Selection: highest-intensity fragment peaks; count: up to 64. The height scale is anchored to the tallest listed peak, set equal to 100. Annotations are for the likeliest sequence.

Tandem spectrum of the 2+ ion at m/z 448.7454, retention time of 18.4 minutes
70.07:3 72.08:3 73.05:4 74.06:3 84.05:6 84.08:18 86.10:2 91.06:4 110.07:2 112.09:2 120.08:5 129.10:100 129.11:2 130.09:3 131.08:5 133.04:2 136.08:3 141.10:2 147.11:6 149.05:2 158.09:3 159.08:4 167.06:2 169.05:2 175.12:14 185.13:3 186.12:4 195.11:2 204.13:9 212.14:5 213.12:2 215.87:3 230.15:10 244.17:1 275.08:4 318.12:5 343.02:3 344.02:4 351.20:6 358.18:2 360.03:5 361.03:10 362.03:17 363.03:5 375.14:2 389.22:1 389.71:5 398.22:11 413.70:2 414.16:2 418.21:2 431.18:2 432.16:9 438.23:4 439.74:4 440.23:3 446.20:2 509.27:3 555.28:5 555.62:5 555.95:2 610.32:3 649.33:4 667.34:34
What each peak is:
ion	m/z
y1 +K	147.11
y2 +G	204.13
y3 +F	351.20
y4 +S	438.23
y5 +A	509.27
y6 +T	610.32
y7 +G	667.34
y8++ +K	398.22
b2 +TK	230.15
y1-H2O	129.10
y1-NH3	130.09
y2-H2O	186.12
y7-H2O	649.33
y8-H2O++	389.22
y8-NH3++	389.71
b2-H2O	212.14
b2-NH3	213.12
a1	74.06
precursor-H2O++	439.74
precursor-NH3++	440.23
imm(K-NH3)	84.08
imm(F)	120.08
First choice: TKGTASFGK (confidence 0.99)
Mods: none
Elemental formula: C39H65N11O13
Calculated mass: 895.4763 Da
Precursor error: -0.1 ppm
Explained intensity: 60%
Backbone bonds with an ion: 8 of 8
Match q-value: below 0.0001
Protein match: Ribosomal protein L37 (Esi_0108_0010, D7FHF6)
Protein positions: 2-10
Measured neutral mass: 895.476 Da

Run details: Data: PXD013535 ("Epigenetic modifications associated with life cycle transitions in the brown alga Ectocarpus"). In terms of species, the sample is from Ectocarpus siliculosus. Sample conditions: strain: Ec32; material: histones from isolated nuclei; extract: acid-extracted histones, SDS-PAGE gel band, protease digest. For digestion, trypsin was used. Run on Q Exactive HF-X, fragmented with HCD.